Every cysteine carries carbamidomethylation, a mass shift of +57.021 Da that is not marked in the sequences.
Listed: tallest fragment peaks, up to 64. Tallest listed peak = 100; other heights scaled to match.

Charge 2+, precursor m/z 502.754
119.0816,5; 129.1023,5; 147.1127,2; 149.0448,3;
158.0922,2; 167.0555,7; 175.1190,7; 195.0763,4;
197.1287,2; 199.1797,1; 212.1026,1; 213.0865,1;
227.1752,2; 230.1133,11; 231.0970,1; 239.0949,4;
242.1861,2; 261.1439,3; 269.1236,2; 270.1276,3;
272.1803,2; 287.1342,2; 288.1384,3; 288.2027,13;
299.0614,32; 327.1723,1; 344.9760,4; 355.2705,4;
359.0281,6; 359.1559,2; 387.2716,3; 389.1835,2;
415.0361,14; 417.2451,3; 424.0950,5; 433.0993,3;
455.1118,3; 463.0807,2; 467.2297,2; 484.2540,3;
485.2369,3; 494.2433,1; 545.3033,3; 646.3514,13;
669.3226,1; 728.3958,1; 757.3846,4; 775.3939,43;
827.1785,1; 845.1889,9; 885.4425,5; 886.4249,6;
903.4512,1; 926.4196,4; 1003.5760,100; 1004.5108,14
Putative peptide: TQETQEIR
Probability: 99%
Mods: none | Theoretical neutral mass: 1003.4934 Da | Backbone bonds with an ion: 7 of 7 | Organism: Homo sapiens | Measured neutral mass: 1003.493 Da
Explained peaks:
y1	175.1190
y2	288.2027
y3	417.2451
y4	545.3033
y5	646.3514
y6	775.3939
y7	903.4512
b2	230.1133
b3	359.1559
y1-NH3	158.0922
y6-H2O	757.3846
y7-H2O	885.4425
y7-NH3	886.4249
b2-H2O	212.1026
b2-NH3	213.0865
parent-NH3++	494.2433

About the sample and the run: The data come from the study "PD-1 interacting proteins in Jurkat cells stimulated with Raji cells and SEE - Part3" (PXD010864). The sample material stems from Homo sapiens. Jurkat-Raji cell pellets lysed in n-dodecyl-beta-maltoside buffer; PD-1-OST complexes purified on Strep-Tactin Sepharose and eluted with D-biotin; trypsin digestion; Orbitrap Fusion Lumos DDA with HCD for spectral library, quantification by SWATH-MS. Sample conditions: strain: Jurkat T cells with Raji B cells; material: cell lysate; extract: Strep-Tactin affinity purification of PD-1 complexes. The enzyme used for digestion was trypsin. Instrument: Orbitrap Fusion Lumos. Peaks come from MaxQuant's processed lists, in which most multiply charged fragments are given as 1+.